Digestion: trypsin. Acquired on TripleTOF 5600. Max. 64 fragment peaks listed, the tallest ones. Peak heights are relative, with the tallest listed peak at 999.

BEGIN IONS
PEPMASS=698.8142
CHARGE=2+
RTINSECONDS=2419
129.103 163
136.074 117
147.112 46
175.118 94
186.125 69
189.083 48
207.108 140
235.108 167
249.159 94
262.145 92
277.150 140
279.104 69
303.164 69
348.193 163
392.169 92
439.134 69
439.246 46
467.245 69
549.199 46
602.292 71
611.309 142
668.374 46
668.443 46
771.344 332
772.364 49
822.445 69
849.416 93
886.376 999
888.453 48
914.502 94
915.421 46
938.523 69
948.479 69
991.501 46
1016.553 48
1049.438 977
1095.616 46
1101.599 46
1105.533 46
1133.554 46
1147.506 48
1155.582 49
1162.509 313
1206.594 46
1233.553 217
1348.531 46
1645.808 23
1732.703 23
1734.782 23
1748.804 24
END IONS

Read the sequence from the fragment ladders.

The precursor at m/z 698.8142, charge 2+, has a neutral mass of 1395.614 Da.

y series, reading in from the C-terminus, initial value water plus a proton (19.018):
y1 175.118: +156.100 = R
y(n) 611.309: +436.191 = an unread stretch
y(n) 771.344: +160.035 = C(+57.02)
y(n) 886.376: +115.032 = D
y(n) 1049.438: +163.062 = Y
y(n) 1162.509: +113.071 = L/I
y(n) 1233.553: +71.044 = A
Spacing between the final y ion and MH+: 163.07 = Y

The b series goes from the N-terminus, and its starting value is a proton (1.007):
b2 235.108: +234.101 = possibly A + Y, or F + S, or H + P
b3 348.193: +113.085 = L/I

What the steps support is YALYDC(cam){436.191}R; they leave the rest open. L stands for leucine or isoleucine, which have the same mass.

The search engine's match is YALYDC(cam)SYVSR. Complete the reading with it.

436.191 = SYVS (calculated 436.196)
Its calculated mass is 1395.613 Da, and the precursor gives 1395.614.

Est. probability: 99%
Labelled peaks:
* 136.074 = Imm-Y
* 175.118 = y1
* 235.108 = b2
* 348.193 = b3
* 611.309 = y5
* 771.344 = y6
* 886.376 = y7
* 1049.438 = y8
* 1162.509 = y9
* 1233.553 = y10